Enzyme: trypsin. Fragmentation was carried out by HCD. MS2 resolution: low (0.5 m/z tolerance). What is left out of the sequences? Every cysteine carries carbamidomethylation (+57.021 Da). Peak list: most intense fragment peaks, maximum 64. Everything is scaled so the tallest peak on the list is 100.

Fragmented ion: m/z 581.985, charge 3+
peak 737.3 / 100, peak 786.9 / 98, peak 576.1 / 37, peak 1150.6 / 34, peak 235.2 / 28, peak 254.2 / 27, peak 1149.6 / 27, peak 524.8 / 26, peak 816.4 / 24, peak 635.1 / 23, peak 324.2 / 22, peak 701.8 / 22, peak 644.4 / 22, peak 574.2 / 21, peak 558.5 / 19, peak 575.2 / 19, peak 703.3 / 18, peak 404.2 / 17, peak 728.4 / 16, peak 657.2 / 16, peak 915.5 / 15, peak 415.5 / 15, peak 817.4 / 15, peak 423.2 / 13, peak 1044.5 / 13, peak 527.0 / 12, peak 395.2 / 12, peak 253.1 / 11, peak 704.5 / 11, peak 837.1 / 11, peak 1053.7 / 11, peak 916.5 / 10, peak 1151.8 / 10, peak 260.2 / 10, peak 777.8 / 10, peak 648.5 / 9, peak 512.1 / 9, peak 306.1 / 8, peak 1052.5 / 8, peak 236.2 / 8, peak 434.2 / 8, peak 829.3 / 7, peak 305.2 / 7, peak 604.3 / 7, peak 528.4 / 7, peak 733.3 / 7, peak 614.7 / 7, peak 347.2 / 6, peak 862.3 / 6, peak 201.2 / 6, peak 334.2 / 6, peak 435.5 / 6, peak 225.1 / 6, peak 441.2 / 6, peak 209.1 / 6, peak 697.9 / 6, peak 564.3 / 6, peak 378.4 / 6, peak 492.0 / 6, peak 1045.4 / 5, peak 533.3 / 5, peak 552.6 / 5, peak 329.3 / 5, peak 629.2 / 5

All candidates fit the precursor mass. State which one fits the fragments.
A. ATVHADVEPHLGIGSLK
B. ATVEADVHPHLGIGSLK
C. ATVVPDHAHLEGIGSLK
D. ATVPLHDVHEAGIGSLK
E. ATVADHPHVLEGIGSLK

Answer E: ATVADHPHVLEGIGSLK. b and y ions that find a matching peak: 10 for A, 8 for B, 10 for C, 8 for D and 18 for E.

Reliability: 99%
Interpreted peaks: y2 = 260.2, y3 = 347.2, y4 = 404.2, b8(2+) = 415.5, y15(3+) = 524.8, y10(2+) = 527.0, y16(3+) = 558.5, y6 = 574.2, parent-H2O(3+) = 576.1, y13(2+) = 701.8, y7 = 703.3, y14(2+) = 737.3, y15(2+) = 786.9, y8 = 816.4, y8 M+1 = 817.4, b8 = 829.3, y16(2+) = 837.1, y9 = 915.5, y9 M+1 = 916.5, y10 = 1052.5, y11 = 1149.6